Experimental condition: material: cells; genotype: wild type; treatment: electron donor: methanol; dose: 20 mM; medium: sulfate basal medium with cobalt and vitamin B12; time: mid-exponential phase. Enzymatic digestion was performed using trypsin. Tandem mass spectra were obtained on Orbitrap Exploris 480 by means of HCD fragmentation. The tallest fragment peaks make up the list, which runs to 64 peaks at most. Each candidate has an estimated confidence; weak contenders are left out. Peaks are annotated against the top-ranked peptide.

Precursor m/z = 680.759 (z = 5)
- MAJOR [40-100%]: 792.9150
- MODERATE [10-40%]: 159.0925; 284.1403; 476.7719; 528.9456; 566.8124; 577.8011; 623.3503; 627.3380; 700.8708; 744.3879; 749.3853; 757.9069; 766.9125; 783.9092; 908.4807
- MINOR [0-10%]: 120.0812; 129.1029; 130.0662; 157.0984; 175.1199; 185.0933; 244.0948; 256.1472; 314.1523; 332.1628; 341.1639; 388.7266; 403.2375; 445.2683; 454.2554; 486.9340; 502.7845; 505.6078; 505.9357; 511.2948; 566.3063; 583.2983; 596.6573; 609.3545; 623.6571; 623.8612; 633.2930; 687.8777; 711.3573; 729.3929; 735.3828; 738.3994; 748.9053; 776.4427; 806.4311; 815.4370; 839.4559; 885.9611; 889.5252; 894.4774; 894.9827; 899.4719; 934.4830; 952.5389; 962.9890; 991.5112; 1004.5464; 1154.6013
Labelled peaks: 175.1199 [y1 +R], 454.2554 [y4 +AAH], 583.2983 [y5 +E], 711.3573 [y6 +Q], 839.4559 [y7 +K], 952.5389 [y8 +I], 476.7719 [y8++], 1154.6013 [y10 +SD], 577.8011 [y10++], 627.3380 [y11++ +V], 700.8708 [y12++ +F], 744.3879 [y13++ +S], 792.9150 [y14++ +P], 528.9456 [y14+++], 885.9611 [y15++ +W], 934.4830 [y16++ +P], 962.9890 [y17++ +G], 566.3063 [b5], 776.4427 [b7 +PL], 388.7266 [b7++], 889.5252 [b8 +L], 445.2683 [b8++], 502.7845 [b9++ +D], 566.8124 [b10++ +Q], 623.3503 [b11++ +L], 687.8777 [b12++ +E], 738.3994 [b13++ +T], 766.9125 [b14++ +G], 815.4370 [b15++ +P], 908.4807 [b16++ +W], 735.3828 [y13-H2O++], 783.9092 [y14-H2O++], 729.3929 [b13-H2O++], 757.9069 [b14-H2O++], 806.4311 [b15-H2O++], 899.4719 [b16-H2O++], 991.5112 [b18-H2O++], 157.0984 [int PS-CO], 185.0933 [int PS], 244.0948 [int DQ], 256.1472 [int PW-CO], 284.1403 [int PW], 314.1523 [int PSF-H2O], 332.1628 [int PSF], 341.1639 [int GPW], 633.2930 [int PSFVSD], 120.0812 [imm(F)], 159.0925 [imm(W)]
Rank 1: AKHQTPLLDQLETGPWPSFVSDIKQEAAHR
Est. probability: 99%
PTMs: none
Formula: C152H235N43O46
Monoisotopic mass: 3398.7371 Da
Explained intensity: 87%